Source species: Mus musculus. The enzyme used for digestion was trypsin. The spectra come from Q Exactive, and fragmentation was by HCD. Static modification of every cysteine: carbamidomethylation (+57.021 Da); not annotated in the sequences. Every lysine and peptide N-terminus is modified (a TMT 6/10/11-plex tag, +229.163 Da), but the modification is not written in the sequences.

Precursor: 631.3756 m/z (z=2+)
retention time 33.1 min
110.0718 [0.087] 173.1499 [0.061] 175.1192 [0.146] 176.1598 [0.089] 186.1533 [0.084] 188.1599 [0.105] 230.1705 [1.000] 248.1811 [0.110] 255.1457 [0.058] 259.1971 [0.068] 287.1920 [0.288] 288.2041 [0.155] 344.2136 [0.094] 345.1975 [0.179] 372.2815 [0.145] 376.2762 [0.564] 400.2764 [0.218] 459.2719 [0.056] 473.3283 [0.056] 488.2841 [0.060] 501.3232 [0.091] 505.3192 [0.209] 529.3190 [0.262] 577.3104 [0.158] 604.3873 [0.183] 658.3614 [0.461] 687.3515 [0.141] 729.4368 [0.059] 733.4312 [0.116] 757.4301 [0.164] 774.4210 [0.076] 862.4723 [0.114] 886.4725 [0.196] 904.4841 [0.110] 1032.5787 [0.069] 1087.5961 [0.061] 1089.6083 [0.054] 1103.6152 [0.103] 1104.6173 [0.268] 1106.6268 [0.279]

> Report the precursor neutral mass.
1260.737 Da, which is the difference m/z − 1.00728 multiplied by 2.

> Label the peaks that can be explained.
ion	m/z
y1	376.28
y3	604.39
y4	733.43
y5	862.47
y6++	488.28
b1	287.19
b2	400.28
b3	529.32
b4	658.36
b6	886.47
a1	259.20
a2	372.28
a3	501.32
cleaved tag	230.17

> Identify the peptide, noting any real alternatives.
GLEEDLK
Chance of being right: 0.90

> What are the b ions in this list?
b1, b2, b3, b4 and b6.

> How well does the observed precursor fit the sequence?
Taking 631.3738 as the calculated m/z, the error equals +2.8 ppm.

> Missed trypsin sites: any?
Missed sites: 0.